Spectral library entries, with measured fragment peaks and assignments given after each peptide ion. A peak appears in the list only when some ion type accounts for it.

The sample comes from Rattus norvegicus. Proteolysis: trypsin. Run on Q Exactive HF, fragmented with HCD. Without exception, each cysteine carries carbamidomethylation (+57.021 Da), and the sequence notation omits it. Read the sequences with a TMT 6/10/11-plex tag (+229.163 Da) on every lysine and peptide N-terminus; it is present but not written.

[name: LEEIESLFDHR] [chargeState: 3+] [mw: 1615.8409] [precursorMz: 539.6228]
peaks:
930.5015 | 13 b6
912.4848 | 11 b6-H2O
903.4296 | 13 y7
885.4232 | 7 y7-H2O
843.4659 | 19 b5
774.3903 | 31 y6
757.3704 | 3 y6-NH3
714.4260 | 38 b4
696.4157 | 3 b4-H2O
687.3572 | 9 y5
686.4266 | 6 a4
601.3408 | 99 b3
574.2733 | 37 y4
573.3491 | 12 a3
556.2601 | 2 y4-H2O
472.2981 | 21 b2
427.2044 | 11 y3
344.1859 | 2 y5 2+
343.2545 | 24 b1
315.2601 | 5 a1
312.1788 | 100 y2
295.1503 | 3 y2-NH3
294.1685 | 5 y2-H2O
287.6390 | 4 y4 2+
263.1019 | 2 internal-FD
243.1355 | 2 internal-EI
230.1710 | 14 intact tag
215.1392 | 3 internal-EI-CO
201.1242 | 4 internal-SL
175.1192 | 23 y1
173.1290 | 13 internal-SL-CO
120.0812 | 23 imm F
112.0878 | 3 imm R-NH3
110.0719 | 16 imm H
102.0555 | 41 imm E
Reliability: 99%

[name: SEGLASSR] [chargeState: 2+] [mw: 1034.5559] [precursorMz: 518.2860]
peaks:
843.4396 | 8 b7-H2O
774.4174 | 21 b6
756.4070 | 12 b6-H2O
719.3683 | 10 y7
687.3912 | 29 b5
616.3474 | 26 b4
598.3383 | 20 b4-H2O
590.3259 | 14 y6
509.2830 | 37 precursor-H2O 2+
503.2728 | 16 b3
446.2467 | 9 b2
428.2332 | 9 b2-H2O
332.1586 | 10 y3-NH3
289.2060 | 9 a1
245.1242 | 14 y2-NH3
230.1710 | 63 intact tag
175.1192 | 100 y1
158.0929 | 35 y1-NH3
112.0872 | 18 imm R-NH3
Reliability: 99%

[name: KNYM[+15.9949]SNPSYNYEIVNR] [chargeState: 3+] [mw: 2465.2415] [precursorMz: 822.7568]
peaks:
1455.6959 | 6 y12
1254.6145 | 28 y10
1157.5635 | 9 y9
1148.6547 | 7 b6-CH4SO
1070.5261 | 10 y8
983.4703 | 7 b12 2+
907.4647 | 13 y7
817.0836 | 32 precursor-NH3 3+
816.7605 | 15 precursor-H2O 3+
801.4238 | 100 precursor-CH4SO 3+
793.4254 | 8 y6
698.8706 | 5 b8 2+
630.3627 | 7 y5
627.8113 | 9 y10 2+
606.8277 | 24 b6 2+
506.2881 | 7 b4 2+
501.3154 | 10 y4
432.7712 | 7 b3 2+
388.2320 | 5 y3
230.1706 | 24 intact tag
175.1194 | 15 y1
136.0758 | 5 imm Y
Reliability: 99%

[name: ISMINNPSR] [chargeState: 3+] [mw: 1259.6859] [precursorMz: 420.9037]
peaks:
788.4548 | 11 b5
674.4127 | 12 b4
587.2923 | 22 y5
570.2610 | 6 y5-NH3
561.3276 | 48 b3
543.3142 | 10 b3-H2O
533.3297 | 12 a3
430.2875 | 38 b2
359.2058 | 36 y3
343.2546 | 24 b1
342.1783 | 8 y3-NH3
315.2601 | 9 a1
230.1705 | 56 intact tag
180.1055 | 7 y3 2+
175.1192 | 100 y1
158.0927 | 22 y1-NH3
112.0875 | 13 imm R-NH3
104.0532 | 11 imm M
Reliability: 99%

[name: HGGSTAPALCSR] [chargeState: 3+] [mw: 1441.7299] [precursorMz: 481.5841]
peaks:
740.3897 | 16 b6
722.3782 | 28 b6-H2O
712.3942 | 14 a6
703.3566 | 100 y6
669.3561 | 15 b5
651.3453 | 19 b5-H2O
641.3563 | 8 a5
606.3022 | 31 y5
568.3046 | 10 b4
535.2671 | 29 y4
410.2175 | 19 b7-H2O 2+
367.2307 | 11 b1
352.1806 | 36 y6 2+
326.1754 | 39 b5-H2O 2+
241.1403 | 20 b3 2+
230.1707 | 39 intact tag
175.1196 | 37 y1
158.0930 | 13 y1-NH3
112.0873 | 12 imm R-NH3
110.0716 | 63 imm H
Reliability: 99%